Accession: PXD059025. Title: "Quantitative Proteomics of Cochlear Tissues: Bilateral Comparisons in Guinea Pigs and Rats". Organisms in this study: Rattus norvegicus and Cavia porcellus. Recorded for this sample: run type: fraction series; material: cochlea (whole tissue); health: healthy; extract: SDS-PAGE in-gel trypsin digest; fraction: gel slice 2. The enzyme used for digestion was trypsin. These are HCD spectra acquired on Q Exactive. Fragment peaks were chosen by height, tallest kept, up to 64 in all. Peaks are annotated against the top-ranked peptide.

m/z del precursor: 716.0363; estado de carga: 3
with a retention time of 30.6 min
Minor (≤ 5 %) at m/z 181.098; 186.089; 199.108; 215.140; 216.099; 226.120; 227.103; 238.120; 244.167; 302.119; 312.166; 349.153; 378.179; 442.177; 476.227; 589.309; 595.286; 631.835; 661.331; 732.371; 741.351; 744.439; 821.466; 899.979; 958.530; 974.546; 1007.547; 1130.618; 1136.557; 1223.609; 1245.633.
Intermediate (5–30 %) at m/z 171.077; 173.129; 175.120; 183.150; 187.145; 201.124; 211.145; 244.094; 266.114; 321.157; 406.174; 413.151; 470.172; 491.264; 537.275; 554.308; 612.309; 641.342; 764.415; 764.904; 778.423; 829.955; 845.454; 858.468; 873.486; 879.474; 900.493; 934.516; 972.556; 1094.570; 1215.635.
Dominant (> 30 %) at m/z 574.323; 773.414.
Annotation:
175.120,y1 +R
554.308,y6
821.466,y9 +GPI
934.516,y10 +P[Oxidation]
574.323,y12²⁺ +GR
631.835,y13²⁺ +D
773.414,y16²⁺ +P[Oxidation]GI
829.955,y17²⁺ +L
858.468,y18²⁺ +G
312.166,y3-NH3
537.275,y6-NH3
1130.618,y12-NH3
1245.633,y13-NH3
764.415,y16-H2O²⁺
764.904,y16-NH3²⁺
266.114,b3-H2O
413.151,b4-H2O
470.172,b5-H2O
171.077,int P[Oxidation]G
183.150,int PI-CO
211.145,int PI
226.120,int GPA
302.119,int GPM[Oxidation]
612.309,int P[Oxidation]GIDGR
Suggested sequence: EGPM[Oxidation]GLP[Oxidation]GIDGRP[Oxidation]GPIGPAGPR, probability 35%
Observed mass: 2145.087 Da